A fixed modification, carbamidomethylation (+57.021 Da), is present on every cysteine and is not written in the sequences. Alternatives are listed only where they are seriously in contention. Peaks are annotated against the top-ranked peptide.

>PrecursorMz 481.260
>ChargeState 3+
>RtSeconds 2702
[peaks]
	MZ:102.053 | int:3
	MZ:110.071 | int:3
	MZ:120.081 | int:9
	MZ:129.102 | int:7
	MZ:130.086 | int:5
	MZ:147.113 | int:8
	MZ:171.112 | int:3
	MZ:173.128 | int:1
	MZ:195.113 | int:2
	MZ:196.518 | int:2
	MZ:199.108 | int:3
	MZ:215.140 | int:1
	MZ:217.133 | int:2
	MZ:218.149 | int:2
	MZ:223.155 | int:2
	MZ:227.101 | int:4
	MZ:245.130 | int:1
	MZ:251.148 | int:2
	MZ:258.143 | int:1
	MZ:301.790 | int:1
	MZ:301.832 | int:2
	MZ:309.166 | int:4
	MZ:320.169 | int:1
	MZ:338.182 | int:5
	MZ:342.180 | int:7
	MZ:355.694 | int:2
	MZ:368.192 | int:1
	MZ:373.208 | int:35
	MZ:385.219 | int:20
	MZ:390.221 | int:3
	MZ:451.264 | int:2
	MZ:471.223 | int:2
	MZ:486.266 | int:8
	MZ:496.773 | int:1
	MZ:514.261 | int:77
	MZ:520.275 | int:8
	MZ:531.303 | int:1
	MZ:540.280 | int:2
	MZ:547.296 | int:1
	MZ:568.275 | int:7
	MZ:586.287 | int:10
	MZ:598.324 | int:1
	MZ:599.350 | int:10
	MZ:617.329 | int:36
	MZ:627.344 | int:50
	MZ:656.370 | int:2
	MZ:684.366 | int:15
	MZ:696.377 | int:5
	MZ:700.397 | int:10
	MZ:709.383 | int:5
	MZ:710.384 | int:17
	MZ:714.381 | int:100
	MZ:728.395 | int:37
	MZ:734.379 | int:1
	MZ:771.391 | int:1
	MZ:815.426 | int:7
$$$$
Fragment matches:
147.113: y1 +K
373.208: y3 +PE
520.275: y4 +F
617.329: y5 +P
309.166: y5(2+)
714.381: y6 +P
815.426: y7 +T
385.219: b3 +RLD
514.261: b4 +E
627.344: b5 +I
728.395: b6 +T
129.102: y1-18
130.086: y1-17
258.143: y2-18
696.377: y6-18
368.192: b3-17
710.384: b6-18
355.694: b6-18(2+)
486.266: a4
599.350: a5
700.397: a6
171.112: int TP-28
195.113: int PP
199.108: int TP
215.140: int IT
217.133: int PF-28
227.101: int PE
245.130: int PF
342.180: int PPF
471.223: int PFPE
568.275: int PPFPE
120.081: immonium F
Peptide candidates:
1. RLDEITPPFPEK 99%
Modifications: none
Formula: C66H104N16O20
Theoretical neutral mass: 1440.7613 Da
Matched intensity: 87%
Bonds covered: 8 of 11
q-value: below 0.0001
Protein's organism: Sordaria macrospora
Observed mass: 1440.758 Da
Residues the ladder does not order: R1-D3, P10-E11

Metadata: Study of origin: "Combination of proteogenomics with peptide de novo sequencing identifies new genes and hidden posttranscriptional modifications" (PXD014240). Material from Sordaria macrospora was analysed. The digestion used trypsin.